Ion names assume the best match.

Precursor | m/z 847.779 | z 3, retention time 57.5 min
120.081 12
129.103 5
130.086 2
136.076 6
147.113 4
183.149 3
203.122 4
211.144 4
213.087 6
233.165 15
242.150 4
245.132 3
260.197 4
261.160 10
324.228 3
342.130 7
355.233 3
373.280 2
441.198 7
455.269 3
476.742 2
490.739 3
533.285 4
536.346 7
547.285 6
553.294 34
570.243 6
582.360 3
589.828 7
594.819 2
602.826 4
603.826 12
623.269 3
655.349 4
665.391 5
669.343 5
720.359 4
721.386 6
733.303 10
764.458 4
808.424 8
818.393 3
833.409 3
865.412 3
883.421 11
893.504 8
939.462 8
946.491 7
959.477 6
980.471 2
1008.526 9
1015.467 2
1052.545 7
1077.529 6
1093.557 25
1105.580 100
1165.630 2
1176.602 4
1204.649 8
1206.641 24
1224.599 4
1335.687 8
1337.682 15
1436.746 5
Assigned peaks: 120.08 -> immonium F | 129.10 -> y1-H2O | 130.09 -> y1-NH3 | 136.08 -> immonium Y | 147.11 -> y1 | 183.15 -> int PL-CO | 211.14 -> int PL | 213.09 -> int PD | 233.17 -> a2 | 245.13 -> int IM | 260.20 -> y2 | 261.16 -> b2 | 324.23 -> int PLI | 342.13 -> int PDE | 373.28 -> y3 | 441.20 -> int VPDE | 455.27 -> int PLIM | 490.74 -> b8 2+ | 536.35 -> y4 | 547.29 -> b9 2+ | 553.29 -> y9 2+ | 570.24 -> int PDEVE | 594.82 -> b10-H2O 2+ | 602.83 -> y10 2+ | 603.83 -> b10 2+ | 665.39 -> y5 | 669.34 -> b11 2+ | 720.36 -> b6 | 733.30 -> int PDEVEY | 764.46 -> y6 | 865.41 -> b7-H2O | 883.42 -> b7 | 893.50 -> y7 | 980.47 -> b8 | 1008.53 -> y8 | 1093.56 -> b9 | 1105.58 -> y9 | 1204.65 -> y10 | 1206.64 -> b10 | 1335.69 -> y11 | 1337.68 -> b11 | 1436.75 -> b12
Possible sequences:
- FLSEDKYPLIMVPDEVEYLLK 99%
Molecular formula: C120H185N23O35S; Monoisotopic mass: 2540.3124 Da; Protein's organism: Homo sapiens; Residues whose order the peaks leave open: F1-L2, S3-K6

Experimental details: Source species: Homo sapiens. The technique used to fragment the peptides was HCD.